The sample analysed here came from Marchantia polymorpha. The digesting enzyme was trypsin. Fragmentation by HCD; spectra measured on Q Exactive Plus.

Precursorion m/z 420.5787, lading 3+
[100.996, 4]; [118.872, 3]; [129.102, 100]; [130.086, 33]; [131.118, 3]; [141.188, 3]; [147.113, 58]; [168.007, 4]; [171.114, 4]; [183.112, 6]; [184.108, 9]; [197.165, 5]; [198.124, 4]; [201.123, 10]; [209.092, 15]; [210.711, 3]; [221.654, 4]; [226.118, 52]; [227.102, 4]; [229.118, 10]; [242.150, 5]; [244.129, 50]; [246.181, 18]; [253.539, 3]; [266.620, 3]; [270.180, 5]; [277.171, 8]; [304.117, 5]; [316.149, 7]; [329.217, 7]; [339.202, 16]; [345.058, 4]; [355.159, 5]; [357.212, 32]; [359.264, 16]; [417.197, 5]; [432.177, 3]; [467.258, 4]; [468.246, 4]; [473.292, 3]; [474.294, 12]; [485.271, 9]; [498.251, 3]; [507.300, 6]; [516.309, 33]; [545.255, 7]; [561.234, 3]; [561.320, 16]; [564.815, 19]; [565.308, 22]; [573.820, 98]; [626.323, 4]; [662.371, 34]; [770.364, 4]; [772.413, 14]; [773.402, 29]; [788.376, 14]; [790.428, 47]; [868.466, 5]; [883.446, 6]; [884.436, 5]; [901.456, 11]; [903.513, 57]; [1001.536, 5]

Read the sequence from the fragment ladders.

Since the precursor at m/z 420.5787 has charge 3+, its neutral mass is 1258.714 Da.

Series: y; read from: C-terminus; start: water plus a proton (19.018):
y1 147.113: +128.095 = K
y2 246.181: +99.068 = V
y3 359.264: +113.083 = L/I
y4 474.294: +115.030 = D
y5 561.320: +87.026 = S
y6 662.371: +101.051 = T
y7 790.428: +128.057 = Q
y8 903.513: +113.085 = L/I
What remains between the final y ion and the whole peptide (MH+)? 356.21 = residues left unassigned

The b ladder begins at 1.007 (a proton) and is read from the N-terminus:
b2 229.118: +228.111 = tentatively D + L/I, or E + V, or M + P, order unknown
b3 357.212: +128.094 = K
b ion 901.456: +544.244 = residues left unassigned
Delta (MH+ - H2O - last b): 340.25 = residues left unassigned

Together the steps give (228.111 Da)KLQTSDLVK, with each open stretch written as its mass. L stands for leucine or isoleucine, which have the same mass.

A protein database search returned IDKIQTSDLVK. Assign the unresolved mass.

ID accounts for the 228.111 gap (calc. 228.111).
Its calculated mass is 1258.713 Da, and the precursor gives 1258.714.

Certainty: 99%
Peaks accounted for:
129.102 → y1-18
573.820 → y10(2+)
147.113 → y1
903.513 → y8
244.129 → internal-DK
790.428 → y7
662.371 → y6
130.086 → y1-17
516.309 → y9(2+)
357.212 → b3
773.402 → y7-17
565.308 → y10-17(2+)
564.815 → y10-18(2+)
246.181 → y2
339.202 → b3-18
561.320 → y5
359.264 → y3
772.413 → y7-18
474.294 → y4
901.456 → b8
201.123 → a2
229.118 → b2
485.271 → internal-DKIQ
316.149 → internal-SDL
329.217 → a3
883.446 → b8-18
507.300 → y9-18(2+)
417.197 → internal-TSDL
242.150 → internal-IQ
884.436 → b8-17